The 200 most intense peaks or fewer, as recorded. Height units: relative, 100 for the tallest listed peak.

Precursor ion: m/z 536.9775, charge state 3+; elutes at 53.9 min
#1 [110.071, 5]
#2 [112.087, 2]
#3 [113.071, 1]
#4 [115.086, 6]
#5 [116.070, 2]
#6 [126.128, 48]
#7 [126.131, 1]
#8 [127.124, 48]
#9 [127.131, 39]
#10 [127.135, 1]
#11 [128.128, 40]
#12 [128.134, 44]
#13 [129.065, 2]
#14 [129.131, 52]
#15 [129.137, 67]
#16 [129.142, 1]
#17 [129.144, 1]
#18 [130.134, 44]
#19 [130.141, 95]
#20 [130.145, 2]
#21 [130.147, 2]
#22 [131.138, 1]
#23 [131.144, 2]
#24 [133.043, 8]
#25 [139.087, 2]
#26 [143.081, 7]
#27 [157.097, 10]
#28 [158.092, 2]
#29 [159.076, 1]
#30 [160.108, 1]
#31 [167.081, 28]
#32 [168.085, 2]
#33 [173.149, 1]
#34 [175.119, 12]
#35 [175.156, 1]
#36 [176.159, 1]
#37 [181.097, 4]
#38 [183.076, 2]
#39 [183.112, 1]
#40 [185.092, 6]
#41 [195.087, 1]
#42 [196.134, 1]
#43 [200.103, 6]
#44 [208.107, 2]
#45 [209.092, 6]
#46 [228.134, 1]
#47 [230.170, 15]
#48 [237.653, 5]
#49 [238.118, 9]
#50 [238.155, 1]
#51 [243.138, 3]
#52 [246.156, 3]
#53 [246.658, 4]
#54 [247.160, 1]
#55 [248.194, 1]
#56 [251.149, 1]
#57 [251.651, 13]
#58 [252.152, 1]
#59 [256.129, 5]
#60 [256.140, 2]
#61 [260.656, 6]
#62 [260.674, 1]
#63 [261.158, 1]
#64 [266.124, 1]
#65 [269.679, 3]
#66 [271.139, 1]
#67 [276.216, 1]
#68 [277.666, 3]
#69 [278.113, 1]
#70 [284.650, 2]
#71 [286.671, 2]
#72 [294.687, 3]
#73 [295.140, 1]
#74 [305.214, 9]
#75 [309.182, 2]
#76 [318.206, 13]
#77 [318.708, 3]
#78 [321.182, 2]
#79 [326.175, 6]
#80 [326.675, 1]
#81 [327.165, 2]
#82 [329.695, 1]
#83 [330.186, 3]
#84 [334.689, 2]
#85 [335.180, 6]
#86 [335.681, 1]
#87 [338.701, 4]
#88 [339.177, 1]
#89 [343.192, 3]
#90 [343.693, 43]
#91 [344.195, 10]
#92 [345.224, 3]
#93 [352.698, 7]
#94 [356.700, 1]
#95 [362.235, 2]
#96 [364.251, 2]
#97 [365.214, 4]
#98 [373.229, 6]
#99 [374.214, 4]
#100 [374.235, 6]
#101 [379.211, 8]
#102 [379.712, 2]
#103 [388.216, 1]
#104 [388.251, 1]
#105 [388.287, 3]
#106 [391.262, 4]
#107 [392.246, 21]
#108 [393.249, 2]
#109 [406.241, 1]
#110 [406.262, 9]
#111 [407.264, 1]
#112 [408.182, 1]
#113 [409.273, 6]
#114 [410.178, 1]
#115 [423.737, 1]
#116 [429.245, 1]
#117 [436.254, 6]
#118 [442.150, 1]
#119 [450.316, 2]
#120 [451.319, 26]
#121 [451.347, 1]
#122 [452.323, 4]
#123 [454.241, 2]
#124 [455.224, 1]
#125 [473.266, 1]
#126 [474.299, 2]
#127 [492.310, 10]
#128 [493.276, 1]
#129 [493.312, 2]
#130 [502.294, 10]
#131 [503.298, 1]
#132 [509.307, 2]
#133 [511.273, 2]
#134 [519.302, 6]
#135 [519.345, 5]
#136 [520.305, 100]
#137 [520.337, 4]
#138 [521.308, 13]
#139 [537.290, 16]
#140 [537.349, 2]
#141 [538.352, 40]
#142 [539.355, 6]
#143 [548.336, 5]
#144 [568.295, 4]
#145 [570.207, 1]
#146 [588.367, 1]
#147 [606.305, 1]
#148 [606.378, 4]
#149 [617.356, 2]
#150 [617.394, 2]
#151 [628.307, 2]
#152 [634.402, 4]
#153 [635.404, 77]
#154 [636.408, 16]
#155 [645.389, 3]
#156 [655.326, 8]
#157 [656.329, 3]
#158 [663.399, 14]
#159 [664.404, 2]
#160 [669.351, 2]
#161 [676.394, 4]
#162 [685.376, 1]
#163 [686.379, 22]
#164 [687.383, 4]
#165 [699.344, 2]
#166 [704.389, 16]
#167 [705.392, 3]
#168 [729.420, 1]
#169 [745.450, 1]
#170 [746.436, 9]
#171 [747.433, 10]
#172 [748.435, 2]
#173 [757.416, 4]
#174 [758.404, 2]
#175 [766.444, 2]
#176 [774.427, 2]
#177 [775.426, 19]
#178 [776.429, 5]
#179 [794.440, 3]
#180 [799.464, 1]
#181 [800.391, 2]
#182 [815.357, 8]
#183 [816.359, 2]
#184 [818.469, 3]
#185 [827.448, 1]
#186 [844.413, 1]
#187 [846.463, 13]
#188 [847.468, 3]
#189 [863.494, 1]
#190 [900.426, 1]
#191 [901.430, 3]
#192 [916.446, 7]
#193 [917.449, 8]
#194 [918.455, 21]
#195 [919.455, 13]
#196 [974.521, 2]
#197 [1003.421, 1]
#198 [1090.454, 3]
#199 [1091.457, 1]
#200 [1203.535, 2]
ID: [TMTpro]-SQPSAAQPSK[TMTpro], probability 99%
Mods: a TMTpro tag on the N-terminus and a TMTpro tag on K10
Monoisotopic mass: 1607.9128 Da
Share of listed intensity explained: 66%
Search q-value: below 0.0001
Neutral mass: 1607.911 Da
Residues the ladder does not order: none
Ion assignments:
520.305  b2
130.141  reporter
635.404  y3
129.137  reporter
129.131  reporter
127.124  reporter
126.128  reporter
130.134  reporter
128.134  reporter
128.128  reporter
127.131  reporter
167.081  int. PS-H2O
451.319  y1
686.379  b4-H2O
392.246  b1
775.426  b5
704.389  b4
636.408  y3 iso1
318.206  y3^2+
846.463  b6
521.308  b2 iso1
492.310  a2
502.294  b2-H2O
157.097  int. PS-CO
747.433  a5
238.118  int. PSA-H2O
746.436  y4-NH3
305.214  cleaved tag
143.081  int. AA
185.092  int. PS
200.103  int. AQ
373.229  y4-H2O^2+
115.086  int. AA-CO
776.429  b5 iso1
256.129  int. PSA
757.416  b5-H2O
687.383  b4-H2O iso1
676.394  a4
520.337  y2-H2O
452.323  y1 iso1
847.468  b6 iso1
269.679  y2^2+
318.708  y3^2+ iso1
705.392  b4 iso1
818.469  a6
131.144  reporter
617.394  y3-H2O
327.165  int. PSAA
130.147  reporter
393.249  b1 iso1
974.521  b7
364.251  a1
748.435  a5 iso1
758.404  b5-NH3
493.312  a2 iso1
168.085  int. PS-H2O iso1
617.356  b3
130.145  reporter
131.138  reporter
455.224  int. PSAAQ
159.076  int. SA
503.298  b2-H2O iso1
745.450  y4-H2O
129.144  reporter
129.142  reporter
127.135  reporter
271.139  int. AAQ
260.674  y2-H2O^2+
126.131  reporter
Likely interfering peptide: [TMTpro]-TLSGMC[Carbamidomethyl]SGHQAR/3 at m/z 536.94, with y1 175.119, y2 246.156, y3 374.214, y4 511.273, b2 519.345, y5 568.295, b3 606.378, y6 655.326, b4 663.399, b5 794.440, y7 815.357, y9 1003.421, y10 1090.454, y11 1203.535

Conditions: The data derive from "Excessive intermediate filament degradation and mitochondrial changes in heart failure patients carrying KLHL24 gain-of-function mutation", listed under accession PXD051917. Species sampled: Homo sapiens. The peptides result from digestion with trypsin. Acquisition details: instrument Orbitrap Exploris 480, fragmentation HCD.